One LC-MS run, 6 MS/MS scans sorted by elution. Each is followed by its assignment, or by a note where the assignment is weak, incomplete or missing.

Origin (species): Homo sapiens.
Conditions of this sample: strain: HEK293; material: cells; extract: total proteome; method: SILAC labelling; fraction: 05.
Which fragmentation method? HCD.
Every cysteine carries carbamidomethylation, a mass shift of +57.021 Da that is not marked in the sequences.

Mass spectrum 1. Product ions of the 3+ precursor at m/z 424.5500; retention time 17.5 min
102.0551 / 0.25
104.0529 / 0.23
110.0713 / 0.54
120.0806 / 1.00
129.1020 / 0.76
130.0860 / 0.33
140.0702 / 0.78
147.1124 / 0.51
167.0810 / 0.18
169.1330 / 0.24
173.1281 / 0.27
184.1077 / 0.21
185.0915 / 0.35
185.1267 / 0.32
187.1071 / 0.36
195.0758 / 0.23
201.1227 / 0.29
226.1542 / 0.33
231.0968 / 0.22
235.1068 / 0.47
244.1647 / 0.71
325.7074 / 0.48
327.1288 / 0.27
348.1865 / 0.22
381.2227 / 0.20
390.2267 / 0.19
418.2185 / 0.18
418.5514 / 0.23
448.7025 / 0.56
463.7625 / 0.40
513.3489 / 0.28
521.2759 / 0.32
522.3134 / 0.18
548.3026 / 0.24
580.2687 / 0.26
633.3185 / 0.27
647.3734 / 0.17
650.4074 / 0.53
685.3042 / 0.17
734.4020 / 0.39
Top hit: Q[+0.9840]TDFEHRIPK (0.98)
Modified residues: deamidation on Q1
Backbone bonds with an ion: 7 of 9
Peaks accounted for: a1 at 102.0551; H immonium at 110.0713; F immonium at 120.0806; y1-H2O at 129.1020; y1-NH3 at 130.0860; y1 at 147.1124; y2-H2O at 226.1542; b2 at 231.0968; y2 at 244.1647; y5++ at 325.7074; y6-H2O++ at 381.2227; y6++ at 390.2267; y7++ at 463.7625; y4 at 513.3489; y8++ at 521.2759; y5 at 650.4074

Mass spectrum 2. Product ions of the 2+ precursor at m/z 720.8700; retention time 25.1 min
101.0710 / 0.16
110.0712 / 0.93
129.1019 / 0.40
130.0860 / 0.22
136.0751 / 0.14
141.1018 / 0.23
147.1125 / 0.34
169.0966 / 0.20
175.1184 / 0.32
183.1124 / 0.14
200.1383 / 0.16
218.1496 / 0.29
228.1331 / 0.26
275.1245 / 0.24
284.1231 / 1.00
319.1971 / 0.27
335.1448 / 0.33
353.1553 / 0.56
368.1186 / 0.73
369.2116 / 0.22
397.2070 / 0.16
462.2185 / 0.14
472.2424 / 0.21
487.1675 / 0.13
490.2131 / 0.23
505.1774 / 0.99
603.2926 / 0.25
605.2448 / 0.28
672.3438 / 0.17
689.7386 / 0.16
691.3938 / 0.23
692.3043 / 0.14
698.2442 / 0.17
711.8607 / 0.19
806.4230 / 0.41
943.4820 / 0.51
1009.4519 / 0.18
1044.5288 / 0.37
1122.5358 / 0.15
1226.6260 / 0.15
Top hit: PADLTHDTTGLTAK (0.99)
Modified residues: none
Backbone bonds with an ion: 11 of 13
Organism: Homo sapiens
Peaks accounted for: H immonium at 110.0712; y1-H2O at 129.1019; y1-NH3 at 130.0860; a2 at 141.1018; y1 at 147.1125; b2 at 169.0966; y2-H2O at 200.1383; y2 at 218.1496; b3 at 284.1231; y3 at 319.1971; a4 at 369.2116; b4 at 397.2070; y9++ at 472.2424; b12-H2O++ at 603.2926; y13++ at 672.3438; y7 at 691.3938; prec-H2O++ at 711.8607; y8 at 806.4230; y9 at 943.4820; b10 at 1009.4519; y10 at 1044.5288; b11 at 1122.5358

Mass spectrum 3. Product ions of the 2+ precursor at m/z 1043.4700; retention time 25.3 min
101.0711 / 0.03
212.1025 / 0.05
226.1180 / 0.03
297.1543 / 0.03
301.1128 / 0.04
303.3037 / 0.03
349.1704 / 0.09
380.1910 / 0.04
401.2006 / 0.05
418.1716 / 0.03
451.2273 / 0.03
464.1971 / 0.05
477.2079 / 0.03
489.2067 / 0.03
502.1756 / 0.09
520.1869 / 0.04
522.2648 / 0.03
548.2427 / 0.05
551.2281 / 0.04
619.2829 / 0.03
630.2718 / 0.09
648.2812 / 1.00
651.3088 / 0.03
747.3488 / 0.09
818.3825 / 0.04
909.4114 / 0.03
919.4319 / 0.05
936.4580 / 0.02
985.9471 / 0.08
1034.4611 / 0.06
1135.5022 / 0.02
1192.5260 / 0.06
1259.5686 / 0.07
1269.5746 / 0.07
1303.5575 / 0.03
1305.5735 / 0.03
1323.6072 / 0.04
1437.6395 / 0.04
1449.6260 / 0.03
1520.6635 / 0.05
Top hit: NPGPQAAEQGTDTAVPSDSDK picked at isotope +1 (0.90)
Modified residues: none
Backbone bonds with an ion: 14 of 20
Organism: Homo sapiens
Peaks accounted for: Q immonium at 101.0711; b2 at 212.1025; int. PQ at 226.1180; int. PQA at 297.1543; y3 at 349.1704; int. PGPQ at 380.1910; int. PGPQA at 451.2273; y4 at 464.1971; b5-NH3 at 477.2079; int. PSDSD at 502.1756; int. PGPQAA at 522.2648; b6-NH3 at 548.2427; y5 at 551.2281; b7-NH3 at 619.2829; y6-H2O at 630.2718; y6 at 648.2812; y7 at 747.3488; y8 at 818.3825; y9 at 919.4319; y20++ at 985.9471; y10 at 1034.4611; y11 at 1135.5022; y12 at 1192.5260; y13-NH3 at 1303.5575; y14 at 1449.6260; y15 at 1520.6635

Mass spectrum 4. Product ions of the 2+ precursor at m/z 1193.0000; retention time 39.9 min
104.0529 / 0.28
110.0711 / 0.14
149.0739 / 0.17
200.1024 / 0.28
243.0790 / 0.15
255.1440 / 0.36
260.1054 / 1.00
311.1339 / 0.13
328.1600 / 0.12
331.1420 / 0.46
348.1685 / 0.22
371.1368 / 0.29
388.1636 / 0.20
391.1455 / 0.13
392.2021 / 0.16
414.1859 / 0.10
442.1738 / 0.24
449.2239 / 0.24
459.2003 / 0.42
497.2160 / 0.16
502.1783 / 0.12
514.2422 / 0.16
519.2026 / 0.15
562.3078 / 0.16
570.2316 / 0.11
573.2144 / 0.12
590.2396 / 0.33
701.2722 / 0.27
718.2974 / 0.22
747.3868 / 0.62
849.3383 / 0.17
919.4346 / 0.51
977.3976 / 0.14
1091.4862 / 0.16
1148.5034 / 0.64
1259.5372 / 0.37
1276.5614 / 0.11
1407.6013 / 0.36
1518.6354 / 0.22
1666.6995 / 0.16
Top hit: MQAQMQMQMQGGDGDGGALGHHV picked at isotope +1 (0.90)
Modified residues: none
Backbone bonds with an ion: 16 of 22
Organism: Homo sapiens
Peaks accounted for: M immonium at 104.0529; H immonium at 110.0711; int. QA at 200.1024; b2-NH3 at 243.0790; y2 at 255.1440; b2 at 260.1054; int. QAQ at 328.1600; b3 at 331.1420; int. QMQ at 388.1636; int. MQM at 391.1455; y3 at 392.2021; b4-NH3 at 442.1738; y4 at 449.2239; b4 at 459.2003; int. QMQM at 519.2026; y5 at 562.3078; b5-NH3 at 573.2144; b5 at 590.2396; b6-NH3 at 701.2722; b6 at 718.2974; y8 at 747.3868; b7 at 849.3383; y10 at 919.4346; b8 at 977.3976; y12 at 1091.4862; y13 at 1148.5034; y14-NH3 at 1259.5372; y14 at 1276.5614; y15 at 1407.6013; y16-NH3 at 1518.6354; y17 at 1666.6995

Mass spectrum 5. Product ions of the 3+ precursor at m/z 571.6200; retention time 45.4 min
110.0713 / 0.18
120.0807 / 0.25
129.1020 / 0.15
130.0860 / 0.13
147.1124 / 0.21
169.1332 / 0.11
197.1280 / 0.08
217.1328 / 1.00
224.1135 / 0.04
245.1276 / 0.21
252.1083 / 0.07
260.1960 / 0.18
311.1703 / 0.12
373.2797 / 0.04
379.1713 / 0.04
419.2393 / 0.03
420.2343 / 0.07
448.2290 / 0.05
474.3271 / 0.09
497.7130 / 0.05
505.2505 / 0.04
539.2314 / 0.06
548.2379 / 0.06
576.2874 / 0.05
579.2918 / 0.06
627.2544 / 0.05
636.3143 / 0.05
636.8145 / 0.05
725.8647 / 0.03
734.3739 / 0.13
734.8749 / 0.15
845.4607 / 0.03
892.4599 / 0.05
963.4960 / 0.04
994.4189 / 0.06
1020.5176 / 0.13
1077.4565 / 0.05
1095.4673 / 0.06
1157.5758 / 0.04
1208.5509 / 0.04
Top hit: PFPVN[+0.9840]HGASSEDTLLK (0.80) or PFPVNHGASSEDTLLK picked at isotope +1 (0.20)
Organism: Homo sapiens
Peaks accounted for under the best match: H immonium at 110.0713; F immonium at 120.0807; y1-H2O at 129.1020; y1-NH3 at 130.0860; y1 at 147.1124; int. PV-CO at 169.1332; int. PV at 197.1280; a2 at 217.1328; b2 at 245.1276; y2 at 260.1960; y3 at 373.2797; y4 at 474.3271; y11++ at 579.2918; y14-H2O++ at 725.8647; y8 at 892.4599; y9 at 963.4960; y10 at 1020.5176; y11 at 1157.5758

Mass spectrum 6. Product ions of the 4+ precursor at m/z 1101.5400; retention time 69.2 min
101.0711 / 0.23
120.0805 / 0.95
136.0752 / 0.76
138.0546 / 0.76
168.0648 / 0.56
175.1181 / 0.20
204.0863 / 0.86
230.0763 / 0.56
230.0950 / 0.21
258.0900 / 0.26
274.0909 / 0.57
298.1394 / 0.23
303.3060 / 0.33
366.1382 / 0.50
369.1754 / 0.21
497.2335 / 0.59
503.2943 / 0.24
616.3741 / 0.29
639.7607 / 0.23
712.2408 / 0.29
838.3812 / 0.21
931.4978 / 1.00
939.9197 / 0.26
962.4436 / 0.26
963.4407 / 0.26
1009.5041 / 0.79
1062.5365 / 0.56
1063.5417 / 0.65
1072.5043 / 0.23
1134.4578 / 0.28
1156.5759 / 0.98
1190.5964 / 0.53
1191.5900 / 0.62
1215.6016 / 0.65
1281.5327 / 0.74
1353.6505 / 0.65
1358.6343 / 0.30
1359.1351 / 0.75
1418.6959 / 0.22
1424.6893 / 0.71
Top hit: [+42.0106]-GEYKKTLLKLSGGDDDAAGQFFPEAAQVAYQMWELSAVAR (0.60) or something unlisted (0.40)
Peaks accounted for: Q immonium at 101.0711; F immonium at 120.0805; Y immonium at 136.0752; y1 at 175.1181; int. GGD at 230.0763; int. PEA at 298.1394; int. PEAA at 369.1754; int. PEAAQ at 497.2335; y5 at 503.2943; y6 at 616.3741; y8 at 931.4978; y9 at 1062.5365; y9 M+1 at 1063.5417; y10 at 1190.5964; y10 M+1 at 1191.5900; y11 at 1353.6505; y12 at 1424.6893